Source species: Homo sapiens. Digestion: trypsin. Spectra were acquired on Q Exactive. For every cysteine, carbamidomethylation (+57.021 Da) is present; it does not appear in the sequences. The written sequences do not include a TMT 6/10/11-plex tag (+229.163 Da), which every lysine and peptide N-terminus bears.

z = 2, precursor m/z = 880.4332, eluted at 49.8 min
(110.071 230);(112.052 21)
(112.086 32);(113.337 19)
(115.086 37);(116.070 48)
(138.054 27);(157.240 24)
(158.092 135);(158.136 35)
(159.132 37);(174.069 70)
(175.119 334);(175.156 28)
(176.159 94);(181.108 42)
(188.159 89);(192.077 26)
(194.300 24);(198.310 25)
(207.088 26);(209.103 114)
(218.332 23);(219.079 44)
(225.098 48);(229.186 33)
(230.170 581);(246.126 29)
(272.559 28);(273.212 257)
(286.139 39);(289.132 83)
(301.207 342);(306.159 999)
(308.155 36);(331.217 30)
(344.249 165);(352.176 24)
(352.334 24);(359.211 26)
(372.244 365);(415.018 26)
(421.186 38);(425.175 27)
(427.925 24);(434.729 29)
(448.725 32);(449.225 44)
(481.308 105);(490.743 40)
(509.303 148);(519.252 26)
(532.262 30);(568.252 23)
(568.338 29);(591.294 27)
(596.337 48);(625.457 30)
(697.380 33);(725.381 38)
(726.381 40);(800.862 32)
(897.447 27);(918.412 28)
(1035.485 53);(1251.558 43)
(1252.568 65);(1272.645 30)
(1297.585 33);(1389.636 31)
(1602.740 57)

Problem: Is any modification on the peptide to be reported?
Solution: Nope.

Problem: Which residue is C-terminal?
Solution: Arginine, written R.

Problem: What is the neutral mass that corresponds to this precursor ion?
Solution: Neutral mass = 2 × (m/z − 1.00728) = 1758.852 Da.

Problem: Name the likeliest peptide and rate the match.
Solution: AAHSEGNTTAGLDMR
Certainty: 0.99

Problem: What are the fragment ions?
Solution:
  110.071 imm H
  112.086 imm R-17
  158.092 y1-17
  175.119 y1
  181.108 int. AH-28
  207.088 int. HS-18
  209.103 int. AH
  225.098 int. HS
  230.170 intact tag
  273.212 a1
  286.139 int. GLD
  289.132 y2-17
  301.207 b1
  306.159 y2
  344.249 a2
  372.244 b2
  421.186 y3
  425.175 int. AHSE
  448.725 b7^2+
  481.308 a3
  509.303 b3
  568.338 a4
  591.294 y5
  596.337 b4
  697.380 a5
  725.381 b5
  1035.485 y10
  1251.558 y12
  1252.568 y12 M+1